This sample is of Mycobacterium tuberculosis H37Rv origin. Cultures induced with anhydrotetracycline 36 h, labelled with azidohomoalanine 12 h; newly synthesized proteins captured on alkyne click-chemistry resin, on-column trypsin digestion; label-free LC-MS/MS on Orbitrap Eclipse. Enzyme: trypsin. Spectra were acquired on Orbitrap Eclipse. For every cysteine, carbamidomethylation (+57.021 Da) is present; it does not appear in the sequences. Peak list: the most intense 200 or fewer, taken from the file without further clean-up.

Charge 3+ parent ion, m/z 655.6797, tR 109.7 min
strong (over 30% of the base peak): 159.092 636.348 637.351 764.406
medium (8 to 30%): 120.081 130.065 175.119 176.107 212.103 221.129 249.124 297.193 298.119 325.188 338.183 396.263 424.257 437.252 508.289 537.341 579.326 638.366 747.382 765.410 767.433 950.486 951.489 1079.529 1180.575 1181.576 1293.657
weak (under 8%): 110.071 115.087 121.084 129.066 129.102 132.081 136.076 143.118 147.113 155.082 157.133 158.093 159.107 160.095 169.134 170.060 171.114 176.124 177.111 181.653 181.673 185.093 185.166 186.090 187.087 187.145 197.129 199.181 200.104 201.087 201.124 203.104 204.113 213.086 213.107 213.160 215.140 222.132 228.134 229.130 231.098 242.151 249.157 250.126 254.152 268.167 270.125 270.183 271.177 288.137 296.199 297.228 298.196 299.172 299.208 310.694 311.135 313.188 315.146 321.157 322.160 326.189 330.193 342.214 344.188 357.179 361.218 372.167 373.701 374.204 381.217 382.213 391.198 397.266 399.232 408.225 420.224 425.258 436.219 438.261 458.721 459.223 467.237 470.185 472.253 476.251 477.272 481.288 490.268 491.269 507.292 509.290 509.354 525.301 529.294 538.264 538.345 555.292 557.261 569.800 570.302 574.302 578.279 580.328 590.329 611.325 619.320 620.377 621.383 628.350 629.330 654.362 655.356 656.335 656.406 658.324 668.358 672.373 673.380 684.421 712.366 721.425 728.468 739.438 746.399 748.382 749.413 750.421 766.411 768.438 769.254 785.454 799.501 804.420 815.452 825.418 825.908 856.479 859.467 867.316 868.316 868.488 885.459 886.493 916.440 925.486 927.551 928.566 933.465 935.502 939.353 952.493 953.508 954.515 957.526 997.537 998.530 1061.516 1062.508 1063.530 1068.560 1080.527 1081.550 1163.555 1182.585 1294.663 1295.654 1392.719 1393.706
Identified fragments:
| m/z | ion |
|---|---|
| 175.119 | y1 |
| 338.183 | y2 |
| 437.252 | y3 |
| 508.289 | y4 |
| 579.326 | y5 |
| 636.348 | y6 |
| 764.406 | y7 |
| 950.486 | y8 |
| 1079.529 | y9 |
| 1180.575 | y10 |
| 1293.657 | y11 |
| 1392.719 | y12 |
| 249.124 | b2 |
| 672.373 | b7 |
| 785.454 | b8 |
| 158.093 | y1-NH3 |
| 321.157 | y2-NH3 |
| 420.224 | y3-NH3 |
| 619.320 | y6-NH3 |
| 747.382 | y7-NH3 |
| 933.465 | y8-NH3 |
| 467.237 | y8-NH3++ |
| 1061.516 | y9-H2O |
| 1163.555 | y10-NH3 |
| 555.292 | b6-H2O |
| 868.488 | b9-H2O |
| 997.537 | b10-H2O |
| 221.129 | a2 |
| 129.066 | int(GA) |
| 143.118 | int(GL-CO) |
| 155.082 | int(PG) |
| 171.114 | int(GL) |
| 185.166 | int(LV-CO) |
| 187.145 | int(LT-CO) |
| 197.129 | int(LT-H2O) |
| 200.104 | int(GAA) |
| 203.104 | int(TE-CO) |
| 212.103 | int(PGG) |
| 213.086 | int(TE-H2O) |
| 213.160 | int(LV) |
| 215.140 | int(LT) |
| 228.134 | int(GGL) |
| 231.098 | int(TE) |
| 242.151 | int(AAV) |
| 270.183 | int(GLV) |
| 299.172 | int(GAAV) |
| 315.146 | int(WQ) |
| 325.188 | int(PGGL) |
| 372.167 | int(WQG) |
| 424.257 | int(PGGLV) |
| 537.341 | int(PGGLVL) |
| 120.081 | immonium F |
| 136.076 | immonium Y |
| 159.092 | immonium W |
| 121.084 | immonium F M+1 |
| 160.095 | immonium W M+1 |
| 176.124 | y1 M+1 |
| 213.107 | int(PGG) M+1 |
| 222.132 | a2 M+1 |
| 250.126 | b2 M+1 |
| 322.160 | y2-NH3 M+1 |
| 326.189 | int(PGGL) M+1 |
| 425.258 | int(PGGLV) M+1 |
| 509.290 | y4 M+1 |
| 538.345 | int(PGGLVL) M+1 |
| 580.328 | y5 M+1 |
| 637.351 | y6 M+1 |
| 673.380 | b7 M+1 |
| 748.382 | y7-NH3 M+1 |
| 765.410 | y7 M+1 |
| 766.411 | y7 M+2 |
| 951.489 | y8 M+1 |
| 952.493 | y8 M+2 |
| 1080.527 | y9 M+1 |
| 1181.576 | y10 M+1 |
| 1182.585 | y10 M+2 |
| 1294.663 | y11 M+1 |
Top candidate: FTPGGLVLTEWQGAAVYR (very high, 99%)
PTMs: none
Precursor error: +0.9 ppm
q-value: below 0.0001
Protein match: Conserved protein (Rv0831c, O53842)
Protein positions: 163-180
Taxon: Mycobacterium tuberculosis
Precursor neutral mass: 1964.017 Da
Residues the ladder does not order: F1-T2, P3-L6